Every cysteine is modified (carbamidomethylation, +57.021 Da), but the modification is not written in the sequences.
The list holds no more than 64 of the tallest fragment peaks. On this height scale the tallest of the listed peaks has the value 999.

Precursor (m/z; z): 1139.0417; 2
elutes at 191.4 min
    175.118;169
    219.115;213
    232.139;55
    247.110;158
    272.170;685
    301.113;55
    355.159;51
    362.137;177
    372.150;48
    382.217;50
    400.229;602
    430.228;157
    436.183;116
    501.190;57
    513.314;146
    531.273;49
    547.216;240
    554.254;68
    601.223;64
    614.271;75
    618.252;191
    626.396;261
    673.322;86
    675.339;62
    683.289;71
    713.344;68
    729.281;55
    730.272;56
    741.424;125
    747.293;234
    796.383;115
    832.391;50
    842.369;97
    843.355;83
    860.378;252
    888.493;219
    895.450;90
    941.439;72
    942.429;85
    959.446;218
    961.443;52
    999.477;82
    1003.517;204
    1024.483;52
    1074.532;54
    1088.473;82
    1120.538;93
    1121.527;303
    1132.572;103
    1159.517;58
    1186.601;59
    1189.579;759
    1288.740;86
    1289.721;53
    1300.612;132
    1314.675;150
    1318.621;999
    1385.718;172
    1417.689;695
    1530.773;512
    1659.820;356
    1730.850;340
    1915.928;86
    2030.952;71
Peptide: M(ox)VDGQAELVEGEDFDLIQPR
ID confidence: confident, 99%
Also possible: none close
PTMs: oxidation on M1
Precursor mass error: +2.5 ppm
Precursor neutral mass: 2276.069 Da
Assigned peaks:
175.118,y1
272.170,y2
400.229,y3
513.314,y4
626.396,y5
741.424,y6
888.493,y7
1003.517,y8
1189.579,y10
1318.621,y11
1417.689,y12
1530.773,y13
1659.820,y14
1730.850,y15
1915.928,y17
2030.952,y18
247.110,b2
362.137,b3
547.216,b5
618.252,b6
747.293,b7
860.378,b8
959.446,b9
382.217,y3-H2O
1300.612,y11-H2O
355.159,b4-CH4SO
554.254,b6-CH4SO
601.223,b6-NH3
729.281,b7-H2O
730.272,b7-NH3
796.383,b8-CH4SO
842.369,b8-H2O
843.355,b8-NH3
895.450,b9-CH4SO
941.439,b9-H2O
1024.483,b10-CH4SO
219.115,a2
301.113,int(DGQ)
372.150,int(DGQA)

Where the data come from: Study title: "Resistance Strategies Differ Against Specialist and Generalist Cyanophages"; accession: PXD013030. Experimental condition: organism: Synechococcus; treatment: cyanophage infection. Proteins were subjected to digestion with trypsin. Peptides were fragmented with HCD and the spectra were recorded on Q Exactive.